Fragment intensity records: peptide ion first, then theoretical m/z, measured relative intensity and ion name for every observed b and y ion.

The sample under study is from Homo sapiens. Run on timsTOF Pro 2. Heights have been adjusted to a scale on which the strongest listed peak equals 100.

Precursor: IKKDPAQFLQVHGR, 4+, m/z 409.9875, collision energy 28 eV
242.186/77.3 b2
355.209/88.2 y6^2
369.199/65.9 y3
468.268/73.2 y4
485.308/100.0 b4
528.291/61.8 y9^2
596.326/100.0 y5
709.410/37.3 y6
856.479/53.2 y7
1055.574/72.3 y9

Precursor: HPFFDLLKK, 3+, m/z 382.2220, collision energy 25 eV
235.119/92.5 b2
382.187/100.0 b3
388.292/66.3 y3
529.256/96.2 b4
616.403/55.6 y5
763.471/66.8 y6
910.540/58.8 y7

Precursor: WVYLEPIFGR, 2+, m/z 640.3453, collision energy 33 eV
449.218/67.3 b3
589.346/99.5 y5
718.388/31.2 y6
831.472/58.1 y7
994.536/100.0 y8
1093.604/57.1 y9

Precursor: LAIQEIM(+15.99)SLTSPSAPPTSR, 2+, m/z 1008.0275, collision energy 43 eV
557.304/90.3 y5
668.398/46.9 b6
812.426/97.4 y8
1000.506/72.6 y10
1015.549/56.6 b9
1116.597/100.0 b10
1203.629/36.3 b11

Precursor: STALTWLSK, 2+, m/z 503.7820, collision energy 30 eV
234.145/46.5 y2
260.124/32.6 b3
347.229/27.6 y3
533.308/57.0 y4
634.356/100.0 y5
747.440/36.6 y6
818.477/68.2 y7
919.525/10.9 y8